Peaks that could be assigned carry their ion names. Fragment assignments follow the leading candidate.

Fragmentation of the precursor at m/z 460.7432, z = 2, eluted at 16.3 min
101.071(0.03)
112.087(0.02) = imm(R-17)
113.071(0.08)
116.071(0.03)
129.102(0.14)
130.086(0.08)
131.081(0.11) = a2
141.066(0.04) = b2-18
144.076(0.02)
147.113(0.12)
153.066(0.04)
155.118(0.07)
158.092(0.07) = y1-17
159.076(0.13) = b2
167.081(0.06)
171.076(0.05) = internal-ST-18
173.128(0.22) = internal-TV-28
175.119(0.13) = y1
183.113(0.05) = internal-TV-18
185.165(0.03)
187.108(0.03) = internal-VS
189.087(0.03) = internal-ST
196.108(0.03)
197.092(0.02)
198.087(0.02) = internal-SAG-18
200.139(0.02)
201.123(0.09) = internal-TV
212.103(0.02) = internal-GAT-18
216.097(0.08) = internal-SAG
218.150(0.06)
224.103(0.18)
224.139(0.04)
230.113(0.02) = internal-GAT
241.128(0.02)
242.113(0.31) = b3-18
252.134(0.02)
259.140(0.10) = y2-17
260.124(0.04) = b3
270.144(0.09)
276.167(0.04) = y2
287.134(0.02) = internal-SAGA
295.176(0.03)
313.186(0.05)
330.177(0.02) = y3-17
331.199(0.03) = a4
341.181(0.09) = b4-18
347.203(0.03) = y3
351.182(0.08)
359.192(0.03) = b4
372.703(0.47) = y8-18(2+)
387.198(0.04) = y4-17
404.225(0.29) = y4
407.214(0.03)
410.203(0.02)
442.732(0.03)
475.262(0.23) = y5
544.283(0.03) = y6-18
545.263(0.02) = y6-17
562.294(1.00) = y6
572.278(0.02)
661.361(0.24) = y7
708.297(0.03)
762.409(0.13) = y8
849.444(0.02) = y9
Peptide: ASTVSAGATR (confidence 99%)
Elemental formula: C36H65N13O15
Monoisotopic mass: 919.4723 Da
Bond coverage: 9 of 9
Stretches of unproven order: none

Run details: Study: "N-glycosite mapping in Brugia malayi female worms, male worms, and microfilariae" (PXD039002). Material from Brugia malayi was analysed. The peptides come from proteins digested with trypsin. Setup: Q Exactive, HCD.